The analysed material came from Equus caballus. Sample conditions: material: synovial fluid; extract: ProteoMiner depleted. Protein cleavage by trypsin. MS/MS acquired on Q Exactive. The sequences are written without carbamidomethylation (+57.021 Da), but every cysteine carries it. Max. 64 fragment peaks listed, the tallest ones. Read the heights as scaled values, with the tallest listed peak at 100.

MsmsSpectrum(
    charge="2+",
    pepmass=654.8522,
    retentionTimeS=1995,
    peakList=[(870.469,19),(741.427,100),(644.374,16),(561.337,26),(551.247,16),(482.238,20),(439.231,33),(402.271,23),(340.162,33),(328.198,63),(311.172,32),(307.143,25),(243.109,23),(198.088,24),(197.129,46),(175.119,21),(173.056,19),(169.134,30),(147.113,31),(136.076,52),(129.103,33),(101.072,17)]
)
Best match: [+26.0157]-LGNQEPGGQAALK
Probability: 0.85
Runners-up: none close
Modified residues: an acetaldehyde adduct on the N-terminus
Calculated monoisotopic mass: 1307.6834 Da
Error: +5.0 ppm
Share of listed intensity explained: 67%
Bond coverage: 7 of 12
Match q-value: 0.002
Organism: Equus caballus
Stretches of unproven order: L1-G2, G7-Q9, A10-L12
Assigned peaks: 147.11 (y1), 402.27 (y4), 644.37 (y7), 741.43 (y8), 870.47 (y9), 197.13 (b2), 311.17 (b3), 439.23 (b4), 129.10 (y1-H2O), 551.25 (b5-NH3), 169.13 (a2), 243.11 (int. NQ), 340.16 (int. PGGQ), 482.24 (int. PGGQAA), 101.07 (Q immonium)